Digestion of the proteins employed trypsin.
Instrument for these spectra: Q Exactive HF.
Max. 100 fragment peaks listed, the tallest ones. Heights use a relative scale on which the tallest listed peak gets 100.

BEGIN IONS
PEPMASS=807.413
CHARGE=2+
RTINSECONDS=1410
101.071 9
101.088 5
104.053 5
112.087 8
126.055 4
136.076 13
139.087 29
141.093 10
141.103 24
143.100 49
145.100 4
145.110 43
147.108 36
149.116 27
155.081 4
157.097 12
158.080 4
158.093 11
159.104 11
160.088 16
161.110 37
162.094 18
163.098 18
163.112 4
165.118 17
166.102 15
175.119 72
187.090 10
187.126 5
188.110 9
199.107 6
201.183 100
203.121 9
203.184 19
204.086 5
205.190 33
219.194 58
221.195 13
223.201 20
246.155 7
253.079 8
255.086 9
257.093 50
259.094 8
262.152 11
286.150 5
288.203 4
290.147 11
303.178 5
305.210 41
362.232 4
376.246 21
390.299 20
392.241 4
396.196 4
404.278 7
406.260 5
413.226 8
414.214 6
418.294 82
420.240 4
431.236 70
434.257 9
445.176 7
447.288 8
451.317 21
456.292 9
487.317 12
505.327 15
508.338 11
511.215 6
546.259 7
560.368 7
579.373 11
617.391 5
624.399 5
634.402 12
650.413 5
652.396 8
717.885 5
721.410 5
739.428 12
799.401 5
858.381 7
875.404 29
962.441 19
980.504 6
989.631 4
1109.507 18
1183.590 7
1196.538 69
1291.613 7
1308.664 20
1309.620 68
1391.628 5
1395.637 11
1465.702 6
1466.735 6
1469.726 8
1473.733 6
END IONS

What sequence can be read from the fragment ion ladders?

The precursor appears at m/z 807.413 with charge 2+; its neutral mass is 1612.811 Da.

y ions read from the C-terminal end; the starting point is water plus a proton (19.018):
y1 175.119: +156.101 = R
y2 303.178: +128.059 = Q
y3 431.236: +128.058 = Q
y4 546.259: +115.023 = D
y ion 875.404: +329.145 = a gap, left open
y ion 962.441: +87.037 = S
y ion 1109.507: +147.066 = F
y ion 1196.538: +87.031 = S
Remaining mass between the last y ion and MH+: 417.28 = L/I with the terminal +304.21

The b-ion series, read from the N-terminus, with a start of 1.007 (one proton):
b1 418.294: +417.287 = L/I with the terminal +304.21
b2 505.327: +87.033 = S
b3 652.396: +147.069 = F
b4 739.428: +87.032 = S
b ion 1183.590: +444.162 = a gap, left open
Gap from the last b ion to MH+ - H2O: 412.22 = a gap, left open

Sequence with mass gaps: [+304.2054]-LSFS[329.145]DQQR. L stands for leucine or isoleucine, which have the same mass.

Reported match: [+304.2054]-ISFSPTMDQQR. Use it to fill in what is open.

PTM weighs 329.141, for the gap of 329.145.
The whole peptide comes to 1612.819 Da, against 1612.811 measured.

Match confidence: confident, 99%
Identified fragments: 101.071 is imm. Q | 104.053 is imm. M | 112.087 is imm. R-NH3 | 158.093 is y1-NH3 | 175.119 is y1 | 286.150 is y2-NH3 | 303.178 is y2 | 305.210 is intact tag | 390.299 is a1 | 413.226 is y3-H2O | 414.214 is y3-NH3 | 418.294 is b1 | 431.236 is y3 | 445.176 is int PTMD | 487.317 is b2-H2O | 505.327 is b2 | 546.259 is y4 | 624.399 is a3 | 652.396 is b3 | 739.428 is b4 | 858.381 is y7-NH3 | 875.404 is y7 | 962.441 is y8 | 1109.507 is y9 | 1183.590 is b8 | 1196.538 is y10